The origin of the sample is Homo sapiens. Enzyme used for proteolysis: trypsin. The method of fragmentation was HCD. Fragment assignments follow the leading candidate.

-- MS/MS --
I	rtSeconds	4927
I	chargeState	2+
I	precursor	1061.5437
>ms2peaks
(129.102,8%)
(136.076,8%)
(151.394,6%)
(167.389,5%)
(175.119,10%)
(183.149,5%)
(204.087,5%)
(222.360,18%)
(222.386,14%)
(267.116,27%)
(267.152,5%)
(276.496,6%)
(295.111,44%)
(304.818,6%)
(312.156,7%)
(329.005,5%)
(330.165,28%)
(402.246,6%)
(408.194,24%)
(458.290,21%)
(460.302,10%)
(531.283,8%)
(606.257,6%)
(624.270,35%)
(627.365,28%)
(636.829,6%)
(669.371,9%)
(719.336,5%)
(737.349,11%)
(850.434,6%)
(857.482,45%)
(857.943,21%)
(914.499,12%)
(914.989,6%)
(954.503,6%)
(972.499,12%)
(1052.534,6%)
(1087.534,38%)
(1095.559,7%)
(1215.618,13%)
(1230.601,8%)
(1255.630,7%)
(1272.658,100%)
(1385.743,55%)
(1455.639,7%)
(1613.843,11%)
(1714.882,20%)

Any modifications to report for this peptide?
No, nothing to report.

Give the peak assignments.
y1 = 175.119, y3 = 402.246, y4 = 531.283, y8 = 857.482, y9 = 972.499, y10 = 1087.534, y11 = 1215.618, y12 = 1272.658, y12²⁺ = 636.829, y13 = 1385.743, y15 = 1613.843, y16 = 1714.882, y16²⁺ = 857.943, y17²⁺ = 914.499, b2 = 295.111, b3 = 408.194, b5 = 624.270, b6 = 737.349, b7 = 850.434, y6-H2O = 669.371, y9-H2O = 954.503, y12-NH3 = 1255.630, b5-H2O = 606.257, b6-H2O = 719.336, a2 = 267.116, parent-H2O²⁺ = 1052.534, internal ITD-H2O = 312.156, internal ITD = 330.165, imm Y = 136.076

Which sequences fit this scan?
1) YMITDIIGKDDGLGVENLR | 99%

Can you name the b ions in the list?
b2, b3, b5, b6 and b7.